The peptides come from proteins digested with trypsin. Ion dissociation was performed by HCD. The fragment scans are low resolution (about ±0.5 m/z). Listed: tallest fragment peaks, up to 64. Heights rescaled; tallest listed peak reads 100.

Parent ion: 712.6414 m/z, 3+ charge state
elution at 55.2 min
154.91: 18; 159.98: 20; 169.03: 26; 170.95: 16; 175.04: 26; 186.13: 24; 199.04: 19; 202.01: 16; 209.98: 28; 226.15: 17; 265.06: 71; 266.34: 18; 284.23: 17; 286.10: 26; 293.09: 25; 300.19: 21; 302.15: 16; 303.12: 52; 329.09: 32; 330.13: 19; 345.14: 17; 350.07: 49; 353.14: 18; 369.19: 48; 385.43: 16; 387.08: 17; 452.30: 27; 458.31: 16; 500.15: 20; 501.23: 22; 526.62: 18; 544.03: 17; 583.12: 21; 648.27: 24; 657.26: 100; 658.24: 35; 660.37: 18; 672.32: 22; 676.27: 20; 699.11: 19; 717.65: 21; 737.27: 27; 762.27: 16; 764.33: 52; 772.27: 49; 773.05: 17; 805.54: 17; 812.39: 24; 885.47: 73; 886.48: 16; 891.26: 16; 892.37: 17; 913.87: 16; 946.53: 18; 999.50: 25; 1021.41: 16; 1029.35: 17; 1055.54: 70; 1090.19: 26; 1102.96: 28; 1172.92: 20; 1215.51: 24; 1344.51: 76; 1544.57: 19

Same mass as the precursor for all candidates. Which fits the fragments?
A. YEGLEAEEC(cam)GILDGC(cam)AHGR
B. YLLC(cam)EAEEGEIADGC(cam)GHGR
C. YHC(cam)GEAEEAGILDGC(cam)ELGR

Candidate A, YEGLEAEEC(cam)GILDGC(cam)AHGR. In terms of matched b and y ions, the counts are 17 for A, 2 for B and 2 for C.

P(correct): 99%
Peak annotations: [(657.26, "y(6)"), (1344.51, "y(12)"), (885.47, "y(8)"), (265.06, "a(2)"), (1055.54, "y(10)"), (772.27, "y(7)"), (350.07, "b(3)"), (369.19, "y(3)"), (658.24, "y(6)+i"), (329.09, "y(6)^2"), (737.27, "y(13)^2"), (175.04, "y(1)"), (293.09, "b(2)"), (1215.51, "y(11)"), (500.15, "y(9)^2"), (1544.57, "y(14)"), (886.48, "y(8)+i")]